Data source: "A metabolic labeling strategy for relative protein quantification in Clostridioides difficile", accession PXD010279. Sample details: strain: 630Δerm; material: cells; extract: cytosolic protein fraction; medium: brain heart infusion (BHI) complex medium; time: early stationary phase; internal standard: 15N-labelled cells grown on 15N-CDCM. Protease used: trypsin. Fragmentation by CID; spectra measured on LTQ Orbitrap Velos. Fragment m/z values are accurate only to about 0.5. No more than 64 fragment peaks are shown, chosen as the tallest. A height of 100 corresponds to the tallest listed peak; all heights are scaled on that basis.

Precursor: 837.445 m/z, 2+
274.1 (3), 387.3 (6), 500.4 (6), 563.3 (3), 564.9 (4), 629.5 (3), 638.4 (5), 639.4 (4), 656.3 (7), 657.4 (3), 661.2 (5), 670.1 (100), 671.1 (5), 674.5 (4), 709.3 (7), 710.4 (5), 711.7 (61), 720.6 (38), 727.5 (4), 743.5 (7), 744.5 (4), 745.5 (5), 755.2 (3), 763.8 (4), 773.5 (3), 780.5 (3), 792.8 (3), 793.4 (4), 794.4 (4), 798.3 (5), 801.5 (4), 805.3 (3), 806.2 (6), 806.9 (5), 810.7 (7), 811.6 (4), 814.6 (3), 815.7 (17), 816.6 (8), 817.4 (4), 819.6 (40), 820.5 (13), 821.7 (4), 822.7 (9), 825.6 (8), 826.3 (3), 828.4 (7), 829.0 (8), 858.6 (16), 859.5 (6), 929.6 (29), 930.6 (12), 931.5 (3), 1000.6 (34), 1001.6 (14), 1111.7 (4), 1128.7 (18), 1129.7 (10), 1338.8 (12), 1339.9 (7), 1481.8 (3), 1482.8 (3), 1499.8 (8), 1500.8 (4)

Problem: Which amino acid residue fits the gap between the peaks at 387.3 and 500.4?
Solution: The distance between the peaks is 113.1, which fits the residue mass of leucine or isoleucine (L/I), 113.1.

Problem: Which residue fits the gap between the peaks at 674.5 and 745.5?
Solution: Observed 71.0, residue mass 71.0, matched to alanine (A).

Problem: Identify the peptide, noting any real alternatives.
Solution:
#1 FSTPLQAADNELLVR [99%]

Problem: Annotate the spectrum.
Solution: 274.1 (y2); 387.3 (y3); 500.4 (y4); 564.9 (y10++); 629.5 (y5); 670.1 (y12++); 674.5 (b6); 711.7 (y13-H2O++); 720.6 (y13++); 727.5 (b7-H2O); 743.5 (y6); 744.5 (y6 isotope); 745.5 (b7); 858.6 (y7); 859.5 (y7 isotope); 929.6 (y8); 930.6 (y8 isotope); 931.5 (b9); 1000.6 (y9); 1001.6 (y9 isotope); 1111.7 (y10-NH3); 1128.7 (y10); 1129.7 (y10 isotope); 1338.8 (y12); 1339.9 (y12 isotope); 1481.8 (b14-H2O); 1499.8 (b14); 1500.8 (b14 isotope)

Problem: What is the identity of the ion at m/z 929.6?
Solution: That peak, m/z 929.6, is y8: the last 8 residues (ADNELLVR), charge 1+.

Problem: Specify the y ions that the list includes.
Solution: y2, y3, y4, y5, y6, y7, y8, y9, y10, y12 and y13.

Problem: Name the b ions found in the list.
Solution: b6, b7, b9 and b14.

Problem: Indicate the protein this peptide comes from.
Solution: glutamine synthetase (glnA, Q18BL0), residues 262 to 276.